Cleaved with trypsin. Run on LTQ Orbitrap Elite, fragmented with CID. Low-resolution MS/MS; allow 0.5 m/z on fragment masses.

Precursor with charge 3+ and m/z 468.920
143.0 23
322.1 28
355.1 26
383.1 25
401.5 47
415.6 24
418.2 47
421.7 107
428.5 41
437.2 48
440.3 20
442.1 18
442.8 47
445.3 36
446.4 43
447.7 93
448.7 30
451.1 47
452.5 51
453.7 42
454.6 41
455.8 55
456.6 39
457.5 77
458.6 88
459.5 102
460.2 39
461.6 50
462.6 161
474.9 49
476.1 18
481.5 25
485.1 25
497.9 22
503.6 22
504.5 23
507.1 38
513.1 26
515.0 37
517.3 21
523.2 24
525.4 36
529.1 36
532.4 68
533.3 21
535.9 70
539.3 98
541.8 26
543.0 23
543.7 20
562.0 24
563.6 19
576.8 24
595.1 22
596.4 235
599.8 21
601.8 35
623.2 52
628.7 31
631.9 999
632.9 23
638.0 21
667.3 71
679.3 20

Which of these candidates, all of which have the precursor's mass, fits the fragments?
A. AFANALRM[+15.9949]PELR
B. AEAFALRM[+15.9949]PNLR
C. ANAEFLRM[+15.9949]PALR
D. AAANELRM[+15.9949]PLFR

Best fit: D
Ion matches (b and y): 3 for A, 4 for B, 6 for C and 13 for D.

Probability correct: 99%
Fragment matches: b2 = 143.0; y2 = 322.1; y10³⁺ = 421.7; y4 = 532.4; y4 M+1 = 533.3; y8²⁺ = 539.3; y9²⁺ = 596.4; y10²⁺ = 631.9; y5 = 679.3